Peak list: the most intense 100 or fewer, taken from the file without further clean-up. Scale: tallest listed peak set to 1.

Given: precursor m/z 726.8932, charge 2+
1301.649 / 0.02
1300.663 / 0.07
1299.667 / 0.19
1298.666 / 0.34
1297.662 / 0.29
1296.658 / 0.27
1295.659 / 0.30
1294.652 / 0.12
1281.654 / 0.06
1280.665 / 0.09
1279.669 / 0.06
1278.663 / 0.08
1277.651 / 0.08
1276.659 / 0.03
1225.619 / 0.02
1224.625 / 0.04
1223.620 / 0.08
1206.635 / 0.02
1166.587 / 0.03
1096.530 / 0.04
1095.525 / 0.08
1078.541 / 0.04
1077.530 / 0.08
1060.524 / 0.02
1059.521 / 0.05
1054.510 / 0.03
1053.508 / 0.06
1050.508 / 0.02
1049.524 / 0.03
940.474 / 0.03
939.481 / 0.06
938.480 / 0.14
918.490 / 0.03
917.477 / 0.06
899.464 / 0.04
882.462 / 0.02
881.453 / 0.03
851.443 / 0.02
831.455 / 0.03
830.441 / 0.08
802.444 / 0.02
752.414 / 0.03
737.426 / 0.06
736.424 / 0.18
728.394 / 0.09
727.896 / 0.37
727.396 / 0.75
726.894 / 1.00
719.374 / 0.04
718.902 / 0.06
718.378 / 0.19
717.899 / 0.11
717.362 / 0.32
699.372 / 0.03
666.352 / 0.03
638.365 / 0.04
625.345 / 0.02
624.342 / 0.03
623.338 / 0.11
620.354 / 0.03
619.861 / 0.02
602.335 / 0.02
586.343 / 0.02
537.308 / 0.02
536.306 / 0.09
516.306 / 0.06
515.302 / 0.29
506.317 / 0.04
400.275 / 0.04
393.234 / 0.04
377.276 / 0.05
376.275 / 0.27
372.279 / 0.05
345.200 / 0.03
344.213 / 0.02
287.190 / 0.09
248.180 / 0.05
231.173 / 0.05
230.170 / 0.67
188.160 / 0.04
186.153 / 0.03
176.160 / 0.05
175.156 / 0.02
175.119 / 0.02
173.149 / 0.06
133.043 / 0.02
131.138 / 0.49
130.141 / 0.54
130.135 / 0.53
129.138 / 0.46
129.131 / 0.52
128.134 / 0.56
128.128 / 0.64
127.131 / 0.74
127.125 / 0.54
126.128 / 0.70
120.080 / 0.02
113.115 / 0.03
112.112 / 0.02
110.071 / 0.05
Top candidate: (tmt)-GLDSDLSC(cam)K(tmt) (near certain)
Mods: a TMT 6/10/11-plex tag on the N-terminus, carbamidomethylation on C8 and a TMT 6/10/11-plex tag on K9
Elemental formula: C55[13C]8H107N13[15N]2O21S
Theoretical neutral mass: 1451.7696 Da
Error: +1.6 ppm
Share of listed intensity explained: 75%
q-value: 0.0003
Source protein: Pigment epithelium-derived factor (SERPINF1, P36955)
Neutral mass: 1451.772 Da
Order not fixed by the main ion series: none
Peak identities: p++ 726.894 | p++ isotope 727.396 | reporter 127.131 | reporter 126.128 | whole tag 230.170 | reporter 128.128 | reporter 128.134 | reporter 127.125 | reporter 130.141 | reporter 130.135 | reporter 129.131 | reporter 131.138 | reporter 129.138 | p++ 2nd isotope 727.896 | b5 717.362 | b3 515.302 | y1 376.275 | p-NH3++ 718.378 | y4 736.424 | y6 938.480 | y3 623.338 | b1 287.190 | p++ 3rd isotope 728.394 | y2 536.306 | b6 830.441 | b3 isotope 516.306 | y7 1053.508 | y4 isotope 737.426 | b7 917.477 | y6 isotope 939.481 | whole tag isotope 231.173 | y1 isotope 377.276 | a2 372.279 | b7-H2O 899.464 | b2 400.275 | y3 isotope 624.342 | y8 1166.587 | y7 isotope 1054.510 | y5 851.443 | b4 602.335 | y2 isotope 537.308 | imm. C(cam) 133.043 | y3 2nd isotope 625.345

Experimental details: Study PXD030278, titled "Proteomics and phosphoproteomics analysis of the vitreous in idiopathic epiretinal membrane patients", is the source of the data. The sample was taken from Homo sapiens. The sample: material: vitreous humor. Protease: trypsin. Fragmentation: HCD; instrument: Orbitrap Exploris 480.